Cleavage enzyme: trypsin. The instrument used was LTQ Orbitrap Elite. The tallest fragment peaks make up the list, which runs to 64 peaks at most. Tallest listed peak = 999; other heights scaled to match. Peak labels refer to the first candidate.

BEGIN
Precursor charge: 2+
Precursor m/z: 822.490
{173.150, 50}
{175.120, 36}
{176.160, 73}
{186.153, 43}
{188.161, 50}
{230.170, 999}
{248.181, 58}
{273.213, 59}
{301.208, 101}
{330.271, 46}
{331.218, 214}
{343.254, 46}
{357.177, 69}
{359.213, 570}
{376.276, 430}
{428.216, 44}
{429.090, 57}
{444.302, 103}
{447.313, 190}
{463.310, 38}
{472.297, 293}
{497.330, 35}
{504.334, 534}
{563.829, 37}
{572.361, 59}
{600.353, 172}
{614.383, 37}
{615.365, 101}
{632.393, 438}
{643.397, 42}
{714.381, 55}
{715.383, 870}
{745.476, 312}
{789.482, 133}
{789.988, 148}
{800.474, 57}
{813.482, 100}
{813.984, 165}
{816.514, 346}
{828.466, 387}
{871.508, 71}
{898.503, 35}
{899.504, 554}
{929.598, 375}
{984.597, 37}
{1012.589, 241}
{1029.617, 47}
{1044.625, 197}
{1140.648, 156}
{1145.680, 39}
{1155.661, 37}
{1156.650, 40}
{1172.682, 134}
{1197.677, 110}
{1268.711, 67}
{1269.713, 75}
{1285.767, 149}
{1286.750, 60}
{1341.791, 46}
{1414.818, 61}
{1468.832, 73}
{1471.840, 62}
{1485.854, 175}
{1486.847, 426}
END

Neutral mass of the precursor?
1642.965 Da, found by subtracting 1.00728 from the m/z and multiplying the difference by 2.

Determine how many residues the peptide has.
11 residues in total.

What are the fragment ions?
230.170,whole tag
331.218,a1+
357.177,int. LQD
359.213,b1+
376.276,y1+
428.216,int. QDLA
444.302,a2+
447.313,y2+
472.297,b2+
504.334,y3+
572.361,a3+
600.353,b3+
614.383,y4-H2O+
615.365,y4-NH3+
632.393,y4+
715.383,b4+
745.476,y5+
800.474,a5+
813.482,precursor-H2O++
813.984,precursor-NH3++
816.514,y6+
828.466,b5+
871.508,a6+
899.504,b6+
929.598,y7+
984.597,a7+
1012.589,b7+
1044.625,y8+
1140.648,b8+
1155.661,y9-NH3+
1172.682,y9+
1197.677,b9+
1268.711,b10+
1269.713,b10+ M+1
1285.767,y10+

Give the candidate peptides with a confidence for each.
(tmt)-ELQDLALQGAK(tmt) 0.99

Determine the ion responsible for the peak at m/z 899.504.
The signal at m/z 899.504 is annotated b6+: the first 6 residues (ELQDLA), charge 1+.